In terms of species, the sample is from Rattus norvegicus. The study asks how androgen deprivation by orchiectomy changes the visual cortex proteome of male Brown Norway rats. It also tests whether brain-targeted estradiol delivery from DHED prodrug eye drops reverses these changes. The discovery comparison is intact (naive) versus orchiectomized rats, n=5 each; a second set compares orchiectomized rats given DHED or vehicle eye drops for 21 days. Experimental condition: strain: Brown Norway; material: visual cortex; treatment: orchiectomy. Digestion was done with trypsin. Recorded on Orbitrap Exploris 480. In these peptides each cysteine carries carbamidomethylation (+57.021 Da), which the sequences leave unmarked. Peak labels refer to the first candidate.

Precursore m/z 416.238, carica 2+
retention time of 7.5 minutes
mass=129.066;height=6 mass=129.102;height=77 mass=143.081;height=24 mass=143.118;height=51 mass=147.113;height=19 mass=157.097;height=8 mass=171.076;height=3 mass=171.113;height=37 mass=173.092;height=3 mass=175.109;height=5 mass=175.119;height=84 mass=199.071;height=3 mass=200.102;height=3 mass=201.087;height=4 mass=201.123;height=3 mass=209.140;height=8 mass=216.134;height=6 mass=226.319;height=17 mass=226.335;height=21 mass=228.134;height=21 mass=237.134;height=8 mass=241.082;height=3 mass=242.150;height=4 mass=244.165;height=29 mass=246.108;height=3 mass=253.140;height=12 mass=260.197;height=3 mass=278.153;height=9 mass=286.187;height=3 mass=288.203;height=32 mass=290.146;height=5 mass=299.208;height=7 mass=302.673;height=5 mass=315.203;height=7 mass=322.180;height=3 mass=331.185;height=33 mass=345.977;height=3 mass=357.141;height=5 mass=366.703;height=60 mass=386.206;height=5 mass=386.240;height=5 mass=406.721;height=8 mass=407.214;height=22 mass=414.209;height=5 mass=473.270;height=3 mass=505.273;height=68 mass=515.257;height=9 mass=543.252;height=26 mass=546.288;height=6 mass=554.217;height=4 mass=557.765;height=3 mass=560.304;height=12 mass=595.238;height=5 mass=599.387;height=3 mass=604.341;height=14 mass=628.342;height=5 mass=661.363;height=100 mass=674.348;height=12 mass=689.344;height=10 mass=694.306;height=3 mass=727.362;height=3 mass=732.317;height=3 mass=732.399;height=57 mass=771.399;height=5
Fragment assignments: y1 +R at 175.119 | y2 +D at 290.146 | y4 +SK at 505.273 | y4 2+ at 253.140 | y5 +V at 604.341 | y5 2+ at 302.673 | y6 +G at 661.363 | y6 2+ at 331.185 | y7 +A at 732.399 | y7 2+ at 366.703 | b2 +VA at 171.113 | b3 +G at 228.134 | y6-H2O 2+ at 322.180 | a2 at 143.118 | internal AG at 129.066 | internal GV-CO at 129.102 | internal GV at 157.097 | internal SK at 216.134 | internal VSK at 315.203
Potential peptides:
1. VAGVSKDR	near certain, 99%
Modifications: none | Theoretical neutral mass: 830.4610 Da | Share of listed intensity explained: 64% | Cleavages seen: 6 of 7 | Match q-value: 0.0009 | Observed mass: 830.461 Da | Residues whose order the peaks leave open: S5-K6